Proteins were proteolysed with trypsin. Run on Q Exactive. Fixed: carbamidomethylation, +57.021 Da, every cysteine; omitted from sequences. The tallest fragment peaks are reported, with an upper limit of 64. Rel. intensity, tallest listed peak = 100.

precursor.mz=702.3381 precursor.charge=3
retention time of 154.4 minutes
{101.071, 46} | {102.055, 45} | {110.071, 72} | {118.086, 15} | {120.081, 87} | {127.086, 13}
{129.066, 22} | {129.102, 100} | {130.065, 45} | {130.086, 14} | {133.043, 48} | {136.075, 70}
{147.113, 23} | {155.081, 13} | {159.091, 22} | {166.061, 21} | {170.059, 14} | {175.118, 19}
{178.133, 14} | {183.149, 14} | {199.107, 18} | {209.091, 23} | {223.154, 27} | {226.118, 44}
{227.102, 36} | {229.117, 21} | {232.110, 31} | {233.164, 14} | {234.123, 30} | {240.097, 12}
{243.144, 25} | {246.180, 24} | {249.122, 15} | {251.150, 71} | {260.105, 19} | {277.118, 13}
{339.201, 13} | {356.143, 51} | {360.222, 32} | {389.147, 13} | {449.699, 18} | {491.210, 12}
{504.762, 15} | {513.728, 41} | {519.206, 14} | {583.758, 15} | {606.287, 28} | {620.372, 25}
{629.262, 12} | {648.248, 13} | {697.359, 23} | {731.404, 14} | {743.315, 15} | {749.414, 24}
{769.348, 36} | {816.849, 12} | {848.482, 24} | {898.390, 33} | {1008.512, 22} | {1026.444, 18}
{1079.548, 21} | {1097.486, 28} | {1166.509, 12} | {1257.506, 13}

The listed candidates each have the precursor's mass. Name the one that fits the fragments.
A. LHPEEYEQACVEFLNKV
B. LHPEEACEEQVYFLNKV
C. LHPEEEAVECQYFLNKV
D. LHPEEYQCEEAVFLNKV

Choice A (LHPEEYEQACVEFLNKV). The b and y ion matches total 21 for A, 8 for B, 8 for C and 9 for D.

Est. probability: 99%
Peak assignments:
| m/z | ion |
|---|---|
| 101.071 | Imm-Q |
| 102.055 | Imm-E |
| 110.071 | Imm-H |
| 118.086 | y1 |
| 120.081 | Imm-F |
| 133.043 | Imm-C(cam) |
| 136.075 | Imm-Y |
| 199.107 | int(PE-CO) |
| 209.091 | int(PE-H2O) |
| 223.154 | a2 |
| 227.102 | int(PE) |
| 229.117 | int(VE) |
| 232.110 | int(CV-CO) |
| 243.144 | int(NK) |
| 246.180 | y2 |
| 249.122 | int(EF-CO) |
| 251.150 | b2 |
| 260.105 | int(CV) |
| 277.118 | int(EF) |
| 356.143 | int(PEE) |
| 360.222 | y3 |
| 389.147 | int(CVE) |
| 449.699 | b7++ |
| 504.762 | y8++ |
| 513.728 | b8++ |
| 519.206 | int(PEEY) |
| 606.287 | b5 |
| 620.372 | y5 |
| 629.262 | b10++ |
| 648.248 | int(PEEYE) |
| 731.404 | y6-H2O |
| 743.315 | b12++ |
| 749.414 | y6 |
| 769.348 | b6 |
| 816.849 | b13++ |
| 848.482 | y7 |
| 898.390 | b7 |
| 1008.512 | y8 |
| 1026.444 | b8 |
| 1079.548 | y9 |
| 1097.486 | b9 |
| 1257.506 | b10 |